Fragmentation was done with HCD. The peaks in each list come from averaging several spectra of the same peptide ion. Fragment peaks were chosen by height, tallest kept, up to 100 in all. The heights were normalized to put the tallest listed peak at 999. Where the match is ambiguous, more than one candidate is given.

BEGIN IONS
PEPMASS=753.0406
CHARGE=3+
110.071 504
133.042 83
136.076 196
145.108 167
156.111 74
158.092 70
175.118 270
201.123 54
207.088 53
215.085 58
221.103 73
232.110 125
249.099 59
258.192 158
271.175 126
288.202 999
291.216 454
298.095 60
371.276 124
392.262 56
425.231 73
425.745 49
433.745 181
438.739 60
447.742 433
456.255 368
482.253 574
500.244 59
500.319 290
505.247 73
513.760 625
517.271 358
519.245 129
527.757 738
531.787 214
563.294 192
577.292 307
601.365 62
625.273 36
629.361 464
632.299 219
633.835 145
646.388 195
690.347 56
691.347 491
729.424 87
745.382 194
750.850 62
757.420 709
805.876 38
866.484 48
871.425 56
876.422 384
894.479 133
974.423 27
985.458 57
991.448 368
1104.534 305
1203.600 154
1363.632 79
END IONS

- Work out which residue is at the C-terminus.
  Arginine, i.e. R.

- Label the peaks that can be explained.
  110.071 (imm(H)), 133.042 (imm(C(cam))), 145.108 (intact tag), 158.092 (y1-NH3+), 175.118 (y1+), 258.192 (b1+), 271.175 (y2-NH3+), 288.202 (y2+), 298.095 (int HC[Carbamidomethyl]), 371.276 (b2+), 438.739 (b6-H2O++), 447.742 (b6++), 500.244 (y4-NH3+), 500.319 (b3+), 517.271 (y4+), 519.245 (b7-NH3++), 527.757 (b7++), 577.292 (b8++), 601.365 (a4+), 629.361 (b4+), 632.299 (y5+), 633.835 (b9++), 691.347 (b10++), 729.424 (a5+), 745.382 (y6+), 750.850 (y12++), 757.420 (b5+), 805.876 (y13-H2O++), 866.484 (a6+), 876.422 (y7+), 894.479 (b6+), 974.423 (y8-NH3+), 985.458 (b15++), 991.448 (y8+), 1104.534 (y9+), 1203.600 (y10+), 1363.632 (y11+)

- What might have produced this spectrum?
  [iTRAQ4plex]-LIEEQHC[Carbamidomethyl]VLDMLDNDLR [99%]

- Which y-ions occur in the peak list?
  y1, y2, y4, y5, y6, y7, y8, y9, y10, y11 and y12.

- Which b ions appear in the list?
  b1, b2, b3, b4, b5, b6, b7, b8, b9, b10 and b15.

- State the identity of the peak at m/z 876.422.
  Assignment for m/z 876.422: y7+, i.e. the last 7 residues (MLDNDLR), charge 1+.